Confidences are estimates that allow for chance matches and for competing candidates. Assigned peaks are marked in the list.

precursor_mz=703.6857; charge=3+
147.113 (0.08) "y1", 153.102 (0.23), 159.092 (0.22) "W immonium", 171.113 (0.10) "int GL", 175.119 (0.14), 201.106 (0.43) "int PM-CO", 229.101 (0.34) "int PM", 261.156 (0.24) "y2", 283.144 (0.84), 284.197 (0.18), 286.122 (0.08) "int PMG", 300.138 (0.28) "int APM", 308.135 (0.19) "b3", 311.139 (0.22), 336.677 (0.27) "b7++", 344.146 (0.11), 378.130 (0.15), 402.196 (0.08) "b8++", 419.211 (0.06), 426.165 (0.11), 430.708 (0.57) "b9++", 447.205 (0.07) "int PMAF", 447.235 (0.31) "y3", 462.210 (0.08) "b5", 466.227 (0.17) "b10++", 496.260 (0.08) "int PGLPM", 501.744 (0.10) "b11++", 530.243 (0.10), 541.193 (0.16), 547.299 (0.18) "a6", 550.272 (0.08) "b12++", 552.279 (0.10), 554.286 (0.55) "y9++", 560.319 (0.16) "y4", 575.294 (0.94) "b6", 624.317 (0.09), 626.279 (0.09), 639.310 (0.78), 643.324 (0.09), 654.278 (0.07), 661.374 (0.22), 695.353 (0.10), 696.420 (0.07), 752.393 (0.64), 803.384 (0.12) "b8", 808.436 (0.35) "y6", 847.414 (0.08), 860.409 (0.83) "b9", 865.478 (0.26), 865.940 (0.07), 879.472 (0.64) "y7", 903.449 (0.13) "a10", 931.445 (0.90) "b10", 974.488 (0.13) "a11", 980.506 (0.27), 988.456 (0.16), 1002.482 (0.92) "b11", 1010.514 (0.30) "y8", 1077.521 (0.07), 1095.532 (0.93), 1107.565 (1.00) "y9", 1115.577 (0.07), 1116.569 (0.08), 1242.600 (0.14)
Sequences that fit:
- (+26)-SGHPGLPMGAAPMAFTLWNK 65%

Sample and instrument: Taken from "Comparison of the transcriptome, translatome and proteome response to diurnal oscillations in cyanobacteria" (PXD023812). This one is from Synechocystis sp. PCC 6803 substr. GT-I. Conditions of this sample: strain: PCC 6803 substrain GT-I; material: cells; medium: BG-11; setting: turbidostat photobioreactor, artificial day-night light regime, 7% CO2. Digested with trypsin. Fragmentation by HCD; spectra measured on Q Exactive HF.